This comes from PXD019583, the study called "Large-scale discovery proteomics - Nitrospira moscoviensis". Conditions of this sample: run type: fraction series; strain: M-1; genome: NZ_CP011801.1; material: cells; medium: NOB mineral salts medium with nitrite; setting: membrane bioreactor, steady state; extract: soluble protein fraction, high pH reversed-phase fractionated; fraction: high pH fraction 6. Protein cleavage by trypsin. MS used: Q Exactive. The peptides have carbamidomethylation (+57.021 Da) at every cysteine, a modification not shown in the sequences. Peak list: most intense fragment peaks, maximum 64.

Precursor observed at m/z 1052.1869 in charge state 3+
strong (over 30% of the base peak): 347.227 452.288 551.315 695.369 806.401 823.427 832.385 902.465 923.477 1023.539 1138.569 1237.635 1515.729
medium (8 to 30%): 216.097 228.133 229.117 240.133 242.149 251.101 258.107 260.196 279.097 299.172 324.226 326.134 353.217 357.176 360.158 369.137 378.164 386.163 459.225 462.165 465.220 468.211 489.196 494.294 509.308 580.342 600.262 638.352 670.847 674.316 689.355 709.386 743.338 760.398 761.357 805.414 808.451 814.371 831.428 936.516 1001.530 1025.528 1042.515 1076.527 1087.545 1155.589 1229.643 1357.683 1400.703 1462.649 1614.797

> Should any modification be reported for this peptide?
The answer is no.

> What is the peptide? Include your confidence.
- VIMDSQSAPLLQGAEVDYVDSLQGSGFSIK - 99%

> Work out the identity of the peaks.
216.097 -> int SQ, 229.117 -> int EV, 242.149 -> int LQ, 251.101 -> int DY-CO, 258.107 -> int GAE, 260.196 -> y2, 279.097 -> int DY, 299.172 -> int LQG, 324.226 -> int PLL, 347.227 -> y3, 357.176 -> int GAEV, 360.158 -> int IMD, 378.164 -> int VDY, 386.163 -> int QGAE, 452.288 -> int PLLQ, 459.225 -> b4, 462.165 -> int MDSQ, 494.294 -> y4, 509.308 -> int PLLQG, 551.315 -> y5, 580.342 -> int PLLQGA, 638.352 -> y6, 674.316 -> b6, 695.369 -> y7, 743.338 -> b7-H2O, 761.357 -> b7, 805.414 -> y8-H2O, 806.401 -> y8-NH3, 814.371 -> b8-H2O, 823.427 -> y8, 832.385 -> b8, 936.516 -> y9, 1023.539 -> y10, 1042.515 -> b10, 1138.569 -> y11, 1155.589 -> b11, 1237.635 -> y12, 1400.703 -> y13, 1515.729 -> y14, 1614.797 -> y15

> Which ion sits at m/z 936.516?
The annotation at m/z 936.516 is y9, which stands for the last 9 residues (LQGSGFSIK), charge 1+.

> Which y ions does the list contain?
y2, y3, y4, y5, y6, y7, y8, y9, y10, y11, y12, y13, y14 and y15.

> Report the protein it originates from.
Iron-sulfur cluster insertion protein ErpA 2 (erpA, A0A0K2GHP6), residues 61 to 90.

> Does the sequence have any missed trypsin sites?
It has none.